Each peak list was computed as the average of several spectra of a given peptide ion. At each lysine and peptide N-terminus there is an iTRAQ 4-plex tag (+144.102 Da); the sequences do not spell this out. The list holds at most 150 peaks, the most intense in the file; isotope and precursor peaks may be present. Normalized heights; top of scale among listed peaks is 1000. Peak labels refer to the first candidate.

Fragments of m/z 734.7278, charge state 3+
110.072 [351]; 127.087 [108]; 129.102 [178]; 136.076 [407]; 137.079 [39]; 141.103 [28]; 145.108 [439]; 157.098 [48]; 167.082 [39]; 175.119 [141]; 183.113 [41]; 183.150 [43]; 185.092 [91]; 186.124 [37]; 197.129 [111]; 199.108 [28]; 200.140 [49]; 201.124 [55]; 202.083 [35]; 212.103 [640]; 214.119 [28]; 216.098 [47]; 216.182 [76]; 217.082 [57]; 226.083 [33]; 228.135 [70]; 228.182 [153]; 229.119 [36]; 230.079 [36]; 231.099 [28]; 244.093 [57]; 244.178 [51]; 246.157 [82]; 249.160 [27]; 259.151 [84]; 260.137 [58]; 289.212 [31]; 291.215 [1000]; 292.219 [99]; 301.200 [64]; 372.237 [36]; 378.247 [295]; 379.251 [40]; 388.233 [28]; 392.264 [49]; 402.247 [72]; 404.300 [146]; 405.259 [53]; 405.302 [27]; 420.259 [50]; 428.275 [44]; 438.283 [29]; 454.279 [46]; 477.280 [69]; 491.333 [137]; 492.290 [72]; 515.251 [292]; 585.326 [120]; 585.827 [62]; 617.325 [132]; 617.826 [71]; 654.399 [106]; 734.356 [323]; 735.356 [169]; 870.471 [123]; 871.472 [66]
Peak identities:
y(1) 291.22
y(2) 378.25
y(3) 491.33
y(4) 654.40
y(6) 870.47
b(1) 244.18
b(9)++ 617.33
a(1) 216.18
immonium Y 136.08
tag ion 145.11
immonium Y M+1 137.08
y(1) M+1 292.22
y(2) M+1 379.25
b(9)++ M+1 617.83
y(6) M+1 871.47
Match: VAM[Oxidation]KPSEEGVSEYLSK (confidence 0.90)
Monoisotopic mass: 2201.1615 Da; Intensity explained: 40%; Bonds covered: 7 of 15; Order not fixed by the main ion series: A2-G9, S11-E12

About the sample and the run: Material from Plasmodium falciparum was analysed. MS/MS fragmentation: HCD.